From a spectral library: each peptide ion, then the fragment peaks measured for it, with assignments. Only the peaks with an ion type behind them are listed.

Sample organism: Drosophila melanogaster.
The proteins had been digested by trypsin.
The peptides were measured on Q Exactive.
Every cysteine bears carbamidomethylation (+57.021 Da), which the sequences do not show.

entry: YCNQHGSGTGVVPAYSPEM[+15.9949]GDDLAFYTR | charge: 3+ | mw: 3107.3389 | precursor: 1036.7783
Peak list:
1) 136.074   140 <immonium Y>
2) 141.102   70 <internal PA-CO>
3) 169.097   150 <internal PA>
4) 175.118   25 <y1>
5) 199.106   36 <internal PE-CO>
6) 227.101   38 <internal PE>
7) 276.166   47 <y2>
8) 332.160   71 <internal PAY>
9) 419.193   50 <internal PAYS>
10) 439.230   125 <y3>
11) 531.708   25 <b10(2+)>
12) 572.238   25 <b11-H2O(2+)>
13) 586.296   65 <y4>
14) 657.333   90 <y5>
15) 770.407   28 <y6>
16) 839.855   36 <b16(2+)>
17) 885.445   99 <y7>
18) 916.399   50 <y16-NH3(2+)>
19) 924.912   61 <y16(2+)>
20) 1057.492   87 <y9>
21) 1062.406   38 <b10>
22) 1133.477   219 <a11>
23) 1161.483   161 <b11>
24) 1204.530   49 <y10>
25) 1260.536   308 <b12>
26) 1430.608   999 <y12>
27) 1517.657   189 <y13>
28) 1848.817   694 <y16>
$$$$
How sure: good, 90%

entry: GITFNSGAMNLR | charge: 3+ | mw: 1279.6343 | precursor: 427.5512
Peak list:
1) 104.053   47 <immonium M>
2) 120.081   654 <immonium F>
3) 143.118   999 <a2>
4) 171.112   626 <b2>
5) 175.119   417 <y1>
6) 271.179   198 <y2-NH3>
7) 288.202   45 <y2>
8) 402.245   102 <y3>
9) 533.285   217 <y4>
10) 661.342   96 <y6>
$$$$
How sure: firm, 99%

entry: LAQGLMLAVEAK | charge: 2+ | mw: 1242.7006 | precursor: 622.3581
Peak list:
1) 129.103   365 <y1-H2O>
2) 130.087   169 <y1-NH3>
3) 147.113   231 <y1>
4) 157.134   431 <a2>
5) 185.129   393 <b2>
6) 218.150   374 <y2>
7) 299.170   163 <internal QGL>
8) 329.181   203 <y3-H2O>
9) 347.192   245 <y3>
10) 446.259   302 <y4>
11) 517.299   538 <y5>
12) 630.379   554 <y6>
13) 761.425   756 <y7>
14) 874.502   289 <y8>
15) 931.527   999 <y9>
16) 1041.575   862 <y10-H2O>
17) 1042.549   366 <y10-NH3>
18) 1059.582   161 <y10>
$$$$
How sure: firm, 99%

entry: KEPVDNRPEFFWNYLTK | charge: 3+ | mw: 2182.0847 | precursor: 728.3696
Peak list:
1) 120.081   55 <immonium F>
2) 129.102   636 <y1-H2O>
3) 130.086   36 <y1-NH3>
4) 136.076   126 <immonium Y>
5) 147.113   51 <y1>
6) 159.092   59 <immonium W>
7) 169.133   57 <internal PV-CO>
8) 197.129   36 <internal PV>
9) 240.134   281 <b2-H2O>
10) 248.160   132 <y2>
11) 258.145   55 <b2>
12) 361.244   35 <y3>
13) 642.655   130 <y15(3+)>
14) 954.968   62 <y15-NH3(2+)>
15) 963.482   154 <y15(2+)>
16) 1018.987   42 <b16(2+)>
17) 1028.002   80 <y16(2+)>
18) 1614.804   319 <y12>
19) 1729.832   147 <y13>
20) 1925.955   999 <y15>
$$$$
How sure: firm, 99%

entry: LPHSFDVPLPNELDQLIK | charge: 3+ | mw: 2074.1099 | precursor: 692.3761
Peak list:
1) 110.072   43 <immonium H>
2) 120.081   214 <immonium F>
3) 129.102   45 <y1-H2O>
4) 130.086   71 <y1-NH3>
5) 147.113   127 <y1>
6) 183.150   114 <a2>
7) 211.144   48 <b2>
8) 212.103   122 <internal PN>
9) 227.175   48 <internal LI>
10) 235.120   56 <internal PH>
11) 341.145   80 <internal PNE>
12) 487.195   68 <internal HSFD>
13) 501.339   53 <y4>
14) 584.247   70 <internal PHSFD>
15) 616.365   72 <y5>
16) 683.314   76 <internal PHSFDV>
17) 697.325   142 <b6>
18) 729.450   70 <y6>
19) 778.391   87 <b7-H2O>
20) 796.399   483 <b7>
21) 858.491   80 <y7>
22) 893.443   171 <b8>
23) 972.542   144 <y8>
24) 1006.537   143 <b9>
25) 1069.594   999 <y9>
$$$$
How sure: firm, 99%